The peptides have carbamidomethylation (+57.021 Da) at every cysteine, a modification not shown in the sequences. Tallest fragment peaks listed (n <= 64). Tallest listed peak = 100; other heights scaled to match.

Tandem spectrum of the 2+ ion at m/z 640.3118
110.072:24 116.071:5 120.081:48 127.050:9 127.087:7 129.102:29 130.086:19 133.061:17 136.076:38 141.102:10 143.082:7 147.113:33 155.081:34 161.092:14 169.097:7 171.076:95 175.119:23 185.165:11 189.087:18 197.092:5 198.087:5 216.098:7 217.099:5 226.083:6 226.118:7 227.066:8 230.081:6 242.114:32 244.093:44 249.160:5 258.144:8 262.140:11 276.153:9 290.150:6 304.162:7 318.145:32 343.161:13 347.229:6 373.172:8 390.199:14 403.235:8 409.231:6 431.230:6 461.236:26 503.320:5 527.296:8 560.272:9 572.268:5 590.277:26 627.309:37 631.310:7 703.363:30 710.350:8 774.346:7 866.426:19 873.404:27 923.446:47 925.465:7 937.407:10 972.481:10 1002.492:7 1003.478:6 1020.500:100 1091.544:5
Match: TSAPGYLEANEK (almost certain, 99%)
Calculated mass: 1278.6092 Da
Explained intensity: 68%
Cleavages seen: 10 of 11
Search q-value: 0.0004
From protein: Glutathione S-transferase 1 (SFRICE000657.2, A0A2H1WG21)
Residues: 190-201
Taxon: Spodoptera frugiperda
Precursor neutral mass: 1278.609 Da
Residues the ladder does not order: T1-S2
Annotated peaks:
110.072 24 ?
116.071 5 ?
120.081 48 ?
127.050 9 ?
127.087 7 internal PG-CO
129.102 29 y1-H2O
130.086 19 y1-NH3
133.061 17 ?
136.076 38 immonium Y
141.102 10 internal AP-CO
143.082 7 ?
147.113 33 y1
155.081 34 internal PG
161.092 14 a2
169.097 7 internal AP
171.076 95 b2-H2O
175.119 23 ?
185.165 11 ?
189.087 18 b2
197.092 5 ?
198.087 5 ?
216.098 7 internal NE-CO
217.099 5 ?
226.083 6 internal NE-H2O
226.118 7 internal APG
227.066 8 ?
230.081 6 ?
242.114 32 b3-H2O
244.093 44 internal NE
249.160 5 ?
258.144 8 y2-H2O
262.140 11 ?
276.153 9 y2
290.150 6 ?
304.162 7 ?
318.145 32 internal PGY
343.161 13 ?
347.229 6 ?
373.172 8 y3-NH3
390.199 14 y3
403.235 8 ?
409.231 6 ?
431.230 6 internal PGYL
461.236 26 y4
503.320 5 ?
527.296 8 ?
560.272 9 internal PGYLE
572.268 5 y5-H2O
590.277 26 y5
627.309 37 ?
631.310 7 prec-H2O++
703.363 30 y6
710.350 8 ?
774.346 7 ?
866.426 19 y7
873.404 27 ?
923.446 47 y8
925.465 7 ?
937.407 10 ?
972.481 10 ?
1002.492 7 y9-H2O
1003.478 6 y9-NH3
1020.500 100 y9
1091.544 5 y10

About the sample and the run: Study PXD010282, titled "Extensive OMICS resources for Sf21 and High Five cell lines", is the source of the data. Species in the dataset: Spodoptera frugiperda and Trichoplusia ni. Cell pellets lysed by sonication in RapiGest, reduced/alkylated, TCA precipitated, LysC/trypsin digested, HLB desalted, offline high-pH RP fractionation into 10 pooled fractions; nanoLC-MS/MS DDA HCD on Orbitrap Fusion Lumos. Recorded for this sample: strain: Sf21; material: cells; extract: tryptic peptides, high pH reversed-phase prefractionated; method: MaxQuant Andromeda peak list, HCD FTMS. Enzyme: trypsin. Fragment m/z values are singly charged equivalents where a charge could be assigned, and as recorded otherwise.